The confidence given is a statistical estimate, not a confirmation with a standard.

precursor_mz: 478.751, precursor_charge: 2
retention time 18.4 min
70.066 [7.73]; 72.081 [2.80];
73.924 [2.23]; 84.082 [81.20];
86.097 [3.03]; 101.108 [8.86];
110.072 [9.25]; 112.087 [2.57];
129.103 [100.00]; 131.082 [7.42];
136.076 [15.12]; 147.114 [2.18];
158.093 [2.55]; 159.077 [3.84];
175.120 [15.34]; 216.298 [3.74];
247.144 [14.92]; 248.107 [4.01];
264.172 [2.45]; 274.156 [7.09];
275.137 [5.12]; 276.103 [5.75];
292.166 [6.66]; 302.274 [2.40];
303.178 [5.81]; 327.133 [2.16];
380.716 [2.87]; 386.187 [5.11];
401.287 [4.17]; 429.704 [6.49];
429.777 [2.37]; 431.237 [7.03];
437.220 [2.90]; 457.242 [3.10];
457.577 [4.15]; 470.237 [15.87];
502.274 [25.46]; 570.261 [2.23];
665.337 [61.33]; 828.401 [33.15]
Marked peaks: 84.08 (Imm-K-NH3), 101.11 (a1), 112.09 (Imm-R-NH3), 136.08 (Imm-Y), 158.09 (y1-NH3), 175.12 (y1), 264.17 (a2), 274.16 (b2-H2O), 275.14 (b2-NH3), 292.17 (b2), 303.18 (y3), 327.13 (internal-YY), 431.24 (y4), 437.22 (b3-H2O), 470.24 (precursor-NH3 2+), 502.27 (y5), 665.34 (y6), 828.40 (y7)
Likeliest peptide: KYYAQGAR, probability 99%
PTMs: none
Chemical formula: C43H65N13O12
Share of listed intensity explained: 60%
Bonds covered: 6 of 7
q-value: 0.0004
Protein match: Fructose-bisphosphate aldolase (FBA1, D7FNZ9)
Taxon: Ectocarpus siliculosus
Observed mass: 955.487 Da

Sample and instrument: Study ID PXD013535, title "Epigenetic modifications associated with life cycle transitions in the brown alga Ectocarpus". Sample from Ectocarpus siliculosus. Conditions of this sample: strain: Ec32; material: histones from isolated nuclei; extract: acid-extracted histones, SDS-PAGE gel band, protease digest. Protein cleavage by trypsin. Measured on Q Exactive HF-X (HCD).